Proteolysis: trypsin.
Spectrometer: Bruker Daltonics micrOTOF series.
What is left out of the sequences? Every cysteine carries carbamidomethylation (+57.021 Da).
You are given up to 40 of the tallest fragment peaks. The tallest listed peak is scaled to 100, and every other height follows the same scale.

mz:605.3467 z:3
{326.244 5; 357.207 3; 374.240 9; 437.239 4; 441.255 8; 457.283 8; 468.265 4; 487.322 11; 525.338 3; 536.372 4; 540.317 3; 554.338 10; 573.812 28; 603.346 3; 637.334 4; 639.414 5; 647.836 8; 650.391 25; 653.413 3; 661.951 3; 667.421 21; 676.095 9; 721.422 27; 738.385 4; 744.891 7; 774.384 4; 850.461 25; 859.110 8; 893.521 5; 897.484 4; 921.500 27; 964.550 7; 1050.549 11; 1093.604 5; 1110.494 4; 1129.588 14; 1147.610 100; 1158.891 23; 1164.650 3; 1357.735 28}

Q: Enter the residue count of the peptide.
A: 16 residues long.

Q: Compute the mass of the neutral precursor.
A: Taking the proton mass 1.00728 off the m/z and then multiplying by 3 gives 1813.018 Da.

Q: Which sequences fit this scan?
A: LIVMPLPEAEAYILNK
Conf.: very strong

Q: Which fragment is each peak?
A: [(1147.610, "y10"), (1357.735, "y12"), (721.422, "y6"), (921.500, "y8"), (650.391, "y5"), (850.461, "y7"), (667.421, "b6"), (1129.588, "y10-H2O"), (1050.549, "y9"), (487.322, "y4"), (554.338, "b5"), (374.240, "y3"), (441.255, "int IVMP"), (457.283, "b4"), (964.550, "b9"), (744.891, "y13^2"), (326.244, "b3"), (1093.604, "b10"), (893.521, "b8"), (437.239, "int PLPE"), (357.207, "y3-NH3"), (1164.650, "b11")]